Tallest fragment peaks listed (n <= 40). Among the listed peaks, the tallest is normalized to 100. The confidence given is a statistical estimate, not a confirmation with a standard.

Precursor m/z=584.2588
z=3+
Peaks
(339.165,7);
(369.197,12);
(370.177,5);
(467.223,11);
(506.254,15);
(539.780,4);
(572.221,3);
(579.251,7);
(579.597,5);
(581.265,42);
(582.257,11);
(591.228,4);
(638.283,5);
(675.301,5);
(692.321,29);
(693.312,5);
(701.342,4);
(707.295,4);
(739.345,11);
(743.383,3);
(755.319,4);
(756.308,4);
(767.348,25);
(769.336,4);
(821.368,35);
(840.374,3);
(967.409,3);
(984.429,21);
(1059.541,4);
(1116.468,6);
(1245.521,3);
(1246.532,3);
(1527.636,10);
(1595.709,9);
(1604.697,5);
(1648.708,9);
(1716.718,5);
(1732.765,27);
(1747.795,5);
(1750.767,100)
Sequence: QID[-18.0106]QNWYEGEHHGR
Est. probability: 75%
Next best: none in contention
Peak annotations:
prec 1750.767
b5 581.265
y7 821.368
y6 692.321
b6 767.348
y8 984.429
y4 506.254
y3 369.197
a6 739.345
b4 467.223
b3 339.165
b9 1116.468
y13-H2O 1604.697
y6-NH3 675.301
y12(2+) 755.319
b10+i 1246.532
y8-NH3 967.409
b10 1245.521

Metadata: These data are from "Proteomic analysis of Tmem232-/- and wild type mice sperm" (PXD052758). Species: Mus musculus. The sample: material: sperm from caudal epididymis; time: 8 weeks old; multiplexed genotypes: Tmem232 knockout and wild type. Protease for the digest: trypsin. For these measurements the instrument was timsTOF Pro. The software merged each recognised isotope cluster into one peak at charge 1.